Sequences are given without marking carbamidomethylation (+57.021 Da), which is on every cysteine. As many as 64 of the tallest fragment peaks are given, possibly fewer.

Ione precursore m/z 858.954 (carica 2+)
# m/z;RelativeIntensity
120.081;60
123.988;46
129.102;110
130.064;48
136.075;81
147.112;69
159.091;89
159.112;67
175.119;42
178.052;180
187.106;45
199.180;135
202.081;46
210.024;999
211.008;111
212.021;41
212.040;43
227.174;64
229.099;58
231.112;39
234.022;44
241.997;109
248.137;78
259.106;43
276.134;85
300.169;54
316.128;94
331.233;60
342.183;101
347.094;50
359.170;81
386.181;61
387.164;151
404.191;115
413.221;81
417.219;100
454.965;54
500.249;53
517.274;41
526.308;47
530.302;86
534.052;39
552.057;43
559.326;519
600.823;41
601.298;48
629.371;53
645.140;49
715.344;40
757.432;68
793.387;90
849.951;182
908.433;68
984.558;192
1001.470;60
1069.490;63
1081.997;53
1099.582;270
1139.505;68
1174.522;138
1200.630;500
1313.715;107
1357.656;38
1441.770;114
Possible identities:
1) QFGAITN(+0.98)GGIQVINQR 0.99
Molecular formula: C74H121N23O24 | Calculated monoisotopic mass: 1715.8955 Da | Share of listed intensity explained: 39% | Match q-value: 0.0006 | Residues whose order the peaks leave open: Q1-F2, G3-A4, G8-I10, N14-Q15
Fragment matches:
immonium F	120.081
y1	175.119
a2	248.137
b2-NH3	259.106
b2	276.134
b3-NH3	316.128
b4-H2O	386.181
b4-NH3	387.164
b4	404.191
y3	417.219
b5-NH3	500.249
b5	517.274
y4	530.302
y11^2	600.823
b6-NH3	601.298
y5	629.371
b7-H2O	715.344
y6	757.432
precursor-H2O^2	849.951
y9	984.558
y10	1099.582
y11	1200.630
y12	1313.715
y14	1441.770

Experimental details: Sample: Arabidopsis thaliana. The proteins were cleaved with trypsin.